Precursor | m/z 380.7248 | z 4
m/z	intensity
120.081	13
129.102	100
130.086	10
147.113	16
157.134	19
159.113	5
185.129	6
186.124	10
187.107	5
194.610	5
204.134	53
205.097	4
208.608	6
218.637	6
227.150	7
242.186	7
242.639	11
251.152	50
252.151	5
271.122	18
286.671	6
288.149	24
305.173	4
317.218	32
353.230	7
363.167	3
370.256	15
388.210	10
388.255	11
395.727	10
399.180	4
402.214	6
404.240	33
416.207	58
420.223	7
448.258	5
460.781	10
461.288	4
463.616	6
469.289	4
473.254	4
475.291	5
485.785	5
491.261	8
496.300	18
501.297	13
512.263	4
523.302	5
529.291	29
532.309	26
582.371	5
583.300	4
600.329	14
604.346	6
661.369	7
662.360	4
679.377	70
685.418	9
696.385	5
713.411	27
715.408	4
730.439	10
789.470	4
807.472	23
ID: MRQIAIKFGSALGK
Conf.: high
Formula: C68H118N20O17S
Mass error: -0.2 ppm
Bonds covered: 13 of 13
Source protein: Splicing factor ESS-2 homolog (ESS2, Q96DF8)
Order not shown by the fragments: none
Ions assigned:
m/z 120.08: imm. F
m/z 129.10: y1-18
m/z 130.09: y1-17
m/z 147.11: y1
m/z 157.13: internal-IA-28
m/z 159.11: y3^2
m/z 185.13: internal-IA
m/z 186.12: y2-18
m/z 187.11: y2-17
m/z 204.13: y2
m/z 205.10: internal-FG
m/z 208.61: b3^2
m/z 242.19: internal-IK
m/z 271.12: b2-17
m/z 288.15: b2
m/z 317.22: y3
m/z 363.17: internal-FGSA
m/z 388.21: a3
m/z 388.26: y4
m/z 395.73: y8-17^2
m/z 399.18: b3-17
m/z 404.24: y8^2
m/z 416.21: b3
m/z 420.22: internal-KFGS
m/z 460.78: y9^2
m/z 463.62: y13^3
m/z 469.29: internal-RQIA
m/z 475.29: y5
m/z 485.79: b8-18^2
m/z 496.30: y10^2
m/z 501.30: a4
m/z 512.26: b4-17
m/z 523.30: b9^2
m/z 529.29: b4
m/z 532.31: y6
m/z 583.30: b5-17
m/z 600.33: b5
m/z 661.37: y7-18
m/z 679.38: y7
m/z 685.42: a6
m/z 696.39: b6-17
m/z 713.41: b6
m/z 807.47: y8

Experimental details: The analysed material came from Homo sapiens. Protease for the digest: trypsin. Fragment ions were generated by HCD.